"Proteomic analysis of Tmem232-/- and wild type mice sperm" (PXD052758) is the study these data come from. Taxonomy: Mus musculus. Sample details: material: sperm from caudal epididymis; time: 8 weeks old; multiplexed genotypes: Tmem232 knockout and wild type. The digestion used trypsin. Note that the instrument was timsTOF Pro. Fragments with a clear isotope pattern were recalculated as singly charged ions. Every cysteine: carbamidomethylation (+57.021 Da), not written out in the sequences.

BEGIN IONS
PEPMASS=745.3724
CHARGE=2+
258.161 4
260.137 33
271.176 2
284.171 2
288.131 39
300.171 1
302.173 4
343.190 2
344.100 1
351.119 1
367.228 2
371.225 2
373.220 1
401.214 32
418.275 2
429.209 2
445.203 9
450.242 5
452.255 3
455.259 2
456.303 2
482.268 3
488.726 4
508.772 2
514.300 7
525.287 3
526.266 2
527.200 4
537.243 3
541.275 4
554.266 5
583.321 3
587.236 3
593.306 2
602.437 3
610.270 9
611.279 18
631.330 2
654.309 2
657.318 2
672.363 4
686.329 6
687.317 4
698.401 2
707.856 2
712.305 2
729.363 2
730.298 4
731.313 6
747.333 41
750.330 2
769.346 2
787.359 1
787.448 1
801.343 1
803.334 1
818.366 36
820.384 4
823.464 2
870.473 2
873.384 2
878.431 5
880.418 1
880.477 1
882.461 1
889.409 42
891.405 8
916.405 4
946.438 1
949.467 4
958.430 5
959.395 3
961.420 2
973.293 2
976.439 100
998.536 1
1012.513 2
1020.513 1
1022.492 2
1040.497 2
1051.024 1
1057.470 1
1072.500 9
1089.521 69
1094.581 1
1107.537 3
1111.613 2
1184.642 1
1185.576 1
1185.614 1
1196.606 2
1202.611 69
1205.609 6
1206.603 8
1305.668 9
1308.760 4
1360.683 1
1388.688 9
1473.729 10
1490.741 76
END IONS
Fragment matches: 450.242: y3 | 610.270: y4 | 747.333: y5 | 818.366: y6 | 889.409: y7 | 445.203: y7²⁺ | 976.439: y8 | 488.726: y8²⁺ | 1089.521: y9 | 1202.611: y10 | 1388.688: y11 | 288.131: b2 | 401.214: b3 | 514.300: b4 | 672.363: b6 | 880.477: b8 | 1040.497: b9 | 730.298: y5-NH3 | 801.343: y6-NH3 | 958.430: y8-H2O | 1072.500: y9-NH3 | 1185.576: y10-NH3 | 593.306: y10-NH3²⁺ | 686.329: y11-NH3²⁺ | 583.321: b5-H2O | 1022.492: b9-H2O | 260.137: a2 | 373.220: a3 | 300.171: int WL
Peptide: TWLLSAAHCFQR
Match confidence: 99%
Modified residues: only the fixed ones
Monoisotopic mass: 1488.7296 Da
Error: +0.4 ppm
Explained intensity: 66%
Backbone bonds with an ion: 9 of 11
Protein match: Inactive serine protease 39 (Prss39, O70169)
Position in protein: 101-112
Protein's organism: Mus musculus
Precursor neutral mass: 1488.730 Da
Order taken from the database: F10-R12